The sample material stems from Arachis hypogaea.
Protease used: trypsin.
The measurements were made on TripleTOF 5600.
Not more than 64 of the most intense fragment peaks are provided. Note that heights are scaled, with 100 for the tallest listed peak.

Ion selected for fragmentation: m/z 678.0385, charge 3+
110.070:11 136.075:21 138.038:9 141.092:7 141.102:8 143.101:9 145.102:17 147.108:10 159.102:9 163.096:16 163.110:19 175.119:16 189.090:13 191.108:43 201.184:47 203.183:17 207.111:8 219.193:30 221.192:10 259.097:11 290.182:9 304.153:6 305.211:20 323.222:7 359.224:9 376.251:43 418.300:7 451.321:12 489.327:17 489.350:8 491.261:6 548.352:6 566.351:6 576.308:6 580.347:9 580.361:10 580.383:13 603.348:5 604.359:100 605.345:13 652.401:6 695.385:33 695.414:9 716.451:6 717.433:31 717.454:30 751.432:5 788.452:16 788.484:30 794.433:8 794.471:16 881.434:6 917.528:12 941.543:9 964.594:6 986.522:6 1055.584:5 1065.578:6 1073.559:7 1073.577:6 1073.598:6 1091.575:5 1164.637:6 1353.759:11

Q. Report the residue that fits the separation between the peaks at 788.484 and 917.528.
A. The spacing of 129.044 matches glutamate (E), whose residue mass is 129.043.

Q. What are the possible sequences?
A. (itraq8)-AIDLAESSFVDK(itraq8)E - 99%

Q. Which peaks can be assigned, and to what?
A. {"b3+": 604.359, "b1+": 376.251, "y3+": 695.385, "b4+": 717.454, "b5+": 788.484, "b2+": 489.327, "y4+": 794.471, "b6+": 917.528, "y2+": 580.361, "y5+": 941.543, "b8-H2O+": 1073.577, "b8+": 1091.575}